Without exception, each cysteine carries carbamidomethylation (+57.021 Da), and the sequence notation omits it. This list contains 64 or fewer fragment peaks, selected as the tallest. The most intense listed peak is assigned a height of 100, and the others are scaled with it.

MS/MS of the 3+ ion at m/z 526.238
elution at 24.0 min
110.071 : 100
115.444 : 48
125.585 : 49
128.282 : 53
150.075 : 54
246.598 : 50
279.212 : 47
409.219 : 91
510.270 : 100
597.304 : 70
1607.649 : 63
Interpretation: LSHHSTSDDSTAYR (60%)
Observed mass: 1575.692 Da
Explained peaks:
110.071 : 100 = Imm-H
115.444 : 48 = ?
125.585 : 49 = ?
128.282 : 53 = ?
150.075 : 54 = ?
246.598 : 50 = ?
279.212 : 47 = ?
409.219 : 91 = y3
510.270 : 100 = y4
597.304 : 70 = y5
1607.649 : 63 = ?

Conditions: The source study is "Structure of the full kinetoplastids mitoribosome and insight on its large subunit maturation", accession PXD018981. Species listed for the study: Leishmania tarentolae and Trypanosoma cruzi cruzi. The protease used was trypsin. How were the spectra acquired? On Q Exactive, using HCD.